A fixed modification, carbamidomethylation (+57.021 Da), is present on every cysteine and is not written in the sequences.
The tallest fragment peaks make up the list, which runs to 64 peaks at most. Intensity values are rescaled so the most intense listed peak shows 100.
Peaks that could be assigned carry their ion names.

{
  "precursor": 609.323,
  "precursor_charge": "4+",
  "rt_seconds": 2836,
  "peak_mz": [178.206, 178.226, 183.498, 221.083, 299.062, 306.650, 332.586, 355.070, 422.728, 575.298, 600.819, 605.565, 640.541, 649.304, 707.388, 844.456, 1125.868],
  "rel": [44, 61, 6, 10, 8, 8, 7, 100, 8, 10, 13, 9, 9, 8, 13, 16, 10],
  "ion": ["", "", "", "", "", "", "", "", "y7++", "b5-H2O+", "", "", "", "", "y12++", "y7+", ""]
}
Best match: QHVIDGEK[+114.0429]TIIQNPTDQQKK - 60%

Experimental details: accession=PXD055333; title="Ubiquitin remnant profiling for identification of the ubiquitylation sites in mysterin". The origin of the sample is Homo sapiens. Recorded for this sample: strain: HEK293T; material: cells; genotype: mysterin RING finger mutant (H4014N) overexpression; extract: K-ε-GG ubiquitin remnant peptide enrichment. Proteins were proteolysed with trypsin. The mass spectrometer used was Orbitrap Fusion Lumos, with HCD as the fragmentation method.